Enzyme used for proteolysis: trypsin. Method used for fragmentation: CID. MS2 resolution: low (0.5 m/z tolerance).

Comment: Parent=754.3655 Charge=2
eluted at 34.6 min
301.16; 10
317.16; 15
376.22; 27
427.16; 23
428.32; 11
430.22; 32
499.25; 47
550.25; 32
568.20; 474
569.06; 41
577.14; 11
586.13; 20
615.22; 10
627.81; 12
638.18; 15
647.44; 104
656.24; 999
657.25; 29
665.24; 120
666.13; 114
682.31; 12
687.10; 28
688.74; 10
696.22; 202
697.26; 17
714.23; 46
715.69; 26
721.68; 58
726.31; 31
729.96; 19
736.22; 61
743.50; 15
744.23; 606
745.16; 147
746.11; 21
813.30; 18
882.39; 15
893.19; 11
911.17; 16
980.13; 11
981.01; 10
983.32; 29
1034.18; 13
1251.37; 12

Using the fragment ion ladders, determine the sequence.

A precursor at m/z 754.3655 with charge 2+ means a neutral mass of 1506.716 Da.

From the C-terminus, the y series, with water plus one proton (19.018) as its origin:
y1 376.22: +357.20 = K(+229.16)
y3 550.25: +174.03 = a mass that would fit S + S
y4 647.44: +97.19 = P
y5 744.23: +96.79 = P
Subtracting the last y ion from MH+: 763.49 = an unresolved gap

b ions, from the N-terminus, starting at a proton (1.007):
b1 317.16: +316.15 = S with the terminal +229.16
b2 430.22: +113.06 = L/I

Across the two ladders, b 430.22 to the complement of y 744.23: 334.28 = an unresolved gap

The steps fix (tmt)-SL[334.28 Da]PP[174.03 Da]K(tmt), where a mass stands for residues that they leave open. Mass does not tell L from I, so L stands for either.

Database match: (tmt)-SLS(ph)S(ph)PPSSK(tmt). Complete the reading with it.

The gap of 334.28 is S(ph)S(ph), calculated 333.997.
The gap of 174.03 is SS, calculated 174.064.
The peptide's calculated mass is 1506.714 Da.

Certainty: 0.99
Explained peaks: 317.16 [b1] | 376.22 [y1] | 430.22 [b2] | 499.25 [b3-H3PO4] | 550.25 [y3] | 647.44 [y4] | 726.31 [y5-H2O] | 736.22 [a4] | 744.23 [y5] | 745.16 [y5 isotope]